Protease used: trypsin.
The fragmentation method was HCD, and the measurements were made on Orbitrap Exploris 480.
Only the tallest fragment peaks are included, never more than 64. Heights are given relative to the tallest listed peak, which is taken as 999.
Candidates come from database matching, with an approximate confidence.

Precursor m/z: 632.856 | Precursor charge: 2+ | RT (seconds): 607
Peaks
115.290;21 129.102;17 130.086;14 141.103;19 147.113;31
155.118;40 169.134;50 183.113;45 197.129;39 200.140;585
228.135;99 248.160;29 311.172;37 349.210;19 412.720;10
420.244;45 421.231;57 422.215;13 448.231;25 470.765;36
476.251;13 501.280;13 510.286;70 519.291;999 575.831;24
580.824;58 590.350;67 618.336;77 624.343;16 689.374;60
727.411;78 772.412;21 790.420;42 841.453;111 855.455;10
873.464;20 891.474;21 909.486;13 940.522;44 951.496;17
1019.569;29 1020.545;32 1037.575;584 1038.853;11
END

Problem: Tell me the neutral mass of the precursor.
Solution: 1263.697 Da, which is the difference m/z − 1.00728 multiplied by 2.

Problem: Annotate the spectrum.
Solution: 147.113 -> y1 | 248.160 -> y2 | 349.210 -> y3 | 420.244 -> y4 | 590.350 -> y6 | 727.411 -> y7 | 841.453 -> y8 | 421.231 -> y8^2 | 940.522 -> y9 | 470.765 -> y9^2 | 1037.575 -> y10 | 519.291 -> y10^2 | 575.831 -> y11^2 | 228.135 -> b2 | 129.102 -> y1-18 | 130.086 -> y1-17 | 412.720 -> y8-17^2 | 1019.569 -> y10-18 | 1020.545 -> y10-17 | 510.286 -> y10-18^2 | 200.140 -> a2 | 624.343 -> p-17^2 | 169.134 -> internal PV-28 | 197.129 -> internal PV | 311.172 -> internal PVN | 422.215 -> internal VNHA | 448.231 -> internal PVNH | 618.336 -> internal PVNHAV

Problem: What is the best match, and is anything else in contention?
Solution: NIPVNHAVATTK
Confidence: almost certain, 99%